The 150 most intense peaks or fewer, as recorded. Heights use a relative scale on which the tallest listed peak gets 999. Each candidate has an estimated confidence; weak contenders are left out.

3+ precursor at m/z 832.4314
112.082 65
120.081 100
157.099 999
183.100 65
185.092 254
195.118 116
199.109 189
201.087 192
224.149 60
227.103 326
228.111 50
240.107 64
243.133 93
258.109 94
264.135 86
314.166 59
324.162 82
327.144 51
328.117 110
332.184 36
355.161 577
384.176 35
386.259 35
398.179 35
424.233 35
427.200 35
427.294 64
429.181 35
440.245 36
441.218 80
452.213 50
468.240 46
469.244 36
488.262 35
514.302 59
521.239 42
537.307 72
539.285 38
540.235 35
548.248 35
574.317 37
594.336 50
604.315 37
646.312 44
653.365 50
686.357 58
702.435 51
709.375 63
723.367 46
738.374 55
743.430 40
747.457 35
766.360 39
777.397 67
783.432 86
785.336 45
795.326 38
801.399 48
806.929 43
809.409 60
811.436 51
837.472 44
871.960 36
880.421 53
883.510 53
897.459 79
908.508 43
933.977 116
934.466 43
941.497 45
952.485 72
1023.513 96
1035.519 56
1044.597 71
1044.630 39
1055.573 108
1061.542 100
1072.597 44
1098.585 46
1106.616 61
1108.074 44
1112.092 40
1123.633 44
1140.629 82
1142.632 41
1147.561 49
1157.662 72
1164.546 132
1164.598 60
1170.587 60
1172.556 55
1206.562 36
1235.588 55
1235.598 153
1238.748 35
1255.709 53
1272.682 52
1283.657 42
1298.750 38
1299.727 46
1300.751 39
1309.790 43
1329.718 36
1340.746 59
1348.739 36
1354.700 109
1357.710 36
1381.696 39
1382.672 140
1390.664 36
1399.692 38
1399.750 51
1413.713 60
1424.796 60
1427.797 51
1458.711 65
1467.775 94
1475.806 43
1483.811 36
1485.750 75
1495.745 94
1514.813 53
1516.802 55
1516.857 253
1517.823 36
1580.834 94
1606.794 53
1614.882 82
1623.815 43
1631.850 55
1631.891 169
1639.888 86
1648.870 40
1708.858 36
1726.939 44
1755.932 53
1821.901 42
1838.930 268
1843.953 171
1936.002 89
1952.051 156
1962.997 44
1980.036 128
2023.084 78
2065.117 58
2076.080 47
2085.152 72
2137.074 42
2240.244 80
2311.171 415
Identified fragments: 157.099 -> a2, 355.161 -> int PEQ, 2311.171 -> y20, 185.092 -> b2, 1516.857 -> y13, 201.087 -> y2-H2O, 1843.953 -> y16, 1631.891 -> y14, 328.117 -> int PDD, 120.081 -> imm(F), 264.135 -> b3-H2O, 1614.882 -> y14-NH3, 952.485 -> b17^2, 314.166 -> y3-H2O, 1399.750 -> y12-H2O, 452.213 -> int PPEQ, 1098.585 -> y19-H2O^2, 521.239 -> b5-H2O, 574.317 -> y5-H2O, 332.184 -> y3, 1329.718 -> y11-NH3
Rank 1: SPPEQLPDDVARERLEAFIIEA 0.60

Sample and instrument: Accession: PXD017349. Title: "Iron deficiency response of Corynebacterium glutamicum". Sample: Corynebacterium glutamicum ATCC 13032. The study examines how the soil bacterium Corynebacterium glutamicum adjusts its proteome to iron limitation during growth in glucose minimal medium. Wild-type cells were grown with regular (36 µM) or low (1 µM) iron in biological triplicates, with technical replicates, and harvested in late exponential phase. They were analysed by shotgun nanoLC-MS/MS and SWATH-MS quantification. Conditions of this sample: strain: ATCC 13032; genotype: wild type; material: cells; medium: glucose minimal medium; time: late exponential phase; treatment: regular iron; dose: 36 µM iron. Enzyme used for proteolysis: trypsin. Spectra from TripleTOF 6600.